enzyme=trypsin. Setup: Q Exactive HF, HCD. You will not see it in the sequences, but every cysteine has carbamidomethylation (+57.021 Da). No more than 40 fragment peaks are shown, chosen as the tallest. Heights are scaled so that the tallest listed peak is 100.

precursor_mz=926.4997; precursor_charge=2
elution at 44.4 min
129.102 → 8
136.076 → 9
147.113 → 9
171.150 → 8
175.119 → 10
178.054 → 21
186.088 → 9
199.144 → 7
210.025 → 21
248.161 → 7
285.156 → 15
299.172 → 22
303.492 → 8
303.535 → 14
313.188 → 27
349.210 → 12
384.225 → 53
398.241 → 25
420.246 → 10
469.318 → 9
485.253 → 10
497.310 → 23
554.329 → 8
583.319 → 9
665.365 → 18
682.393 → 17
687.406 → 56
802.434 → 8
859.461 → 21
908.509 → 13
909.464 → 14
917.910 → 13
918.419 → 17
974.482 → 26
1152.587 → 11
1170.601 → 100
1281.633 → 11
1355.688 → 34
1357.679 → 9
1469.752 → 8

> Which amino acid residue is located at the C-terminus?
Lysine, written K.

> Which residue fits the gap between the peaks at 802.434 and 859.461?
The gap amounts to 57.027; the matching residue is glycine (G) at residue mass 57.021.

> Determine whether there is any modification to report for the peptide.
Yes, the peptide carries deamidation on N12.

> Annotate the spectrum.
147.113 (y1 +K) | 248.161 (y2 +T) | 349.210 (y3 +T) | 420.246 (y4 +A) | 687.406 (y7 +GPI) | 802.434 (y8 +N(+0.98)) | 859.461 (y9 +G) | 974.482 (y10 +D) | 1170.601 (y12 +PV) | 1355.688 (y14 +GQ) | 199.144 (b2 +VV) | 313.188 (b3 +N) | 384.225 (b4 +A) | 497.310 (b5 +L) | 554.329 (b6 +G) | 682.393 (b7 +Q) | 129.102 (y1-H2O) | 1152.587 (y12-H2O) | 1281.633 (y13-NH3) | 665.365 (b7-NH3) | 171.150 (a2) | 469.318 (a5) | 186.088 (int NA) | 285.156 (int VNA) | 299.172 (int NAL) | 398.241 (int VNAL)

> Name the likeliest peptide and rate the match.
VVNALGQPVDGN(+0.98)GPIATTK
How sure: 99%